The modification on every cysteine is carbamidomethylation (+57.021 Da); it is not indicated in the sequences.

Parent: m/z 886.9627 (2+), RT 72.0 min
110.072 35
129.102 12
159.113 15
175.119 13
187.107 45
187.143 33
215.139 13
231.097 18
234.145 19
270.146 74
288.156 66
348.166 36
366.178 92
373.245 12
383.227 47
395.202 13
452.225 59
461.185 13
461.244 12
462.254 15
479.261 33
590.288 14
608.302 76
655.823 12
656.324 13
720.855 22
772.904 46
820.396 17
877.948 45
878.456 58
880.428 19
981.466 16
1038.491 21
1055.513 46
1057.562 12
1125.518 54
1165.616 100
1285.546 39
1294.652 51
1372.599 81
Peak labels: 234.15 y2, 462.25 y4, 1165.62 y10, 1294.65 y11, 772.90 y13++, 366.18 b3, 479.26 b4, 608.30 b5, 720.86 b12++, 129.10 y1-H2O, 348.17 b3-H2O, 461.24 b4-H2O, 590.29 b5-H2O, 877.95 precursor-H2O++, 878.46 precursor-NH3++, 159.11 internal VS-CO, 187.11 internal VS, 110.07 imm(H)
Possible sequences:
- EVHLEPHVQEIEVSK (almost certain)
PTMs: none
Calculated monoisotopic mass: 1771.9105 Da
Precursor mass error: +0.2 ppm
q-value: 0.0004
Protein: Plasminogen (PLG, P12545)
Protein positions: 642-656

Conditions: Species: Macaca mulatta. Sample details: material: cerebrospinal fluid. The proteins had been digested by trypsin. Instrument = Q Exactive; fragmentation = HCD.